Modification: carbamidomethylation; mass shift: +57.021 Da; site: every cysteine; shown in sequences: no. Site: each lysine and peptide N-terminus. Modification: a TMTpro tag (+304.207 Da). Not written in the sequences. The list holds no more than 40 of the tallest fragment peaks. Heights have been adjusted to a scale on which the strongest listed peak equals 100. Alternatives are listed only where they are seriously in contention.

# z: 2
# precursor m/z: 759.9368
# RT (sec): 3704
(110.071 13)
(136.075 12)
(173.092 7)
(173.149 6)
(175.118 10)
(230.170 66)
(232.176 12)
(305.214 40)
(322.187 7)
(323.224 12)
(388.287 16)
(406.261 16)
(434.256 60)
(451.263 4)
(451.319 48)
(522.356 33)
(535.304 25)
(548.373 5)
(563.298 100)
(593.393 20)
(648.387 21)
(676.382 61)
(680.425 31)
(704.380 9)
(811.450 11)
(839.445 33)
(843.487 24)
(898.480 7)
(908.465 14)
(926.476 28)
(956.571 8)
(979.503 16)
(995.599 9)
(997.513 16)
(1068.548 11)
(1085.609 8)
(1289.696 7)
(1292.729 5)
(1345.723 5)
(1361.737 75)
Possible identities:
  EEIYSAAK | secure
Modifications: only the fixed ones | Calculated mass: 1517.8587 Da | Error: +0.3 ppm | Intensity explained: 71% | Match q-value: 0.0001 | Organism: Mus musculus | Measured neutral mass: 1517.859 Da | Stretches of unproven order: none
Fragment assignments: 136.075 -> imm Y | 305.214 -> tag ion | 406.261 -> a1 | 434.256 -> b1 | 451.319 -> y1 | 522.356 -> y2 | 535.304 -> a2 | 563.298 -> b2 | 593.393 -> y3 | 648.387 -> a3 | 676.382 -> b3 | 680.425 -> y4 | 811.450 -> a4 | 839.445 -> b4 | 843.487 -> y5 | 898.480 -> a5 | 908.465 -> b5-H2O | 926.476 -> b5 | 956.571 -> y6 | 979.503 -> b6-H2O | 997.513 -> b6 | 1068.548 -> b7 | 1085.609 -> y7

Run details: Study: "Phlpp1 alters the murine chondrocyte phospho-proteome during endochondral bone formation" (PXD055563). The analysed material came from Mus musculus. Conditions of this sample: material: chondrocytes; extract: total protein (unenriched); fraction: 12. The sample was digested using trypsin. The peptides were measured on Orbitrap Fusion Lumos.